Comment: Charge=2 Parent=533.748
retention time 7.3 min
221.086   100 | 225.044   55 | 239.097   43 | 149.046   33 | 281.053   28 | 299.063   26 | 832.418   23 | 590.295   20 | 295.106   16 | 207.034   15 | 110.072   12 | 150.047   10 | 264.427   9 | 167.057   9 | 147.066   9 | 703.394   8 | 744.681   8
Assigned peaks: 590.295 (y5); 832.418 (y7)
Proposed peptides:
  SM(+15.99)ELTANER, highly likely
Modifications: oxidation on M2
Formula: C41H71N13O18S
Theoretical neutral mass: 1065.4761 Da
Share of listed intensity explained: 10%
Bonds covered: 2 of 8
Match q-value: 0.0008
Protein match: Sphingolipid long chain base-responsive protein PIL1 (PIL1, P53252)
Position in protein: 71-79
Neutral mass: 1065.481 Da
Order taken from the database: S1-M2, E3-L4, T5-R9

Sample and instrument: The analysed material came from Saccharomyces cerevisiae. Conditions of this sample: material: mitochondria; genotype: wild type; method: Orbitrap Exploris 480, DDA positive mode. The protease used was trypsin. The spectra were recorded with HCD fragmentation.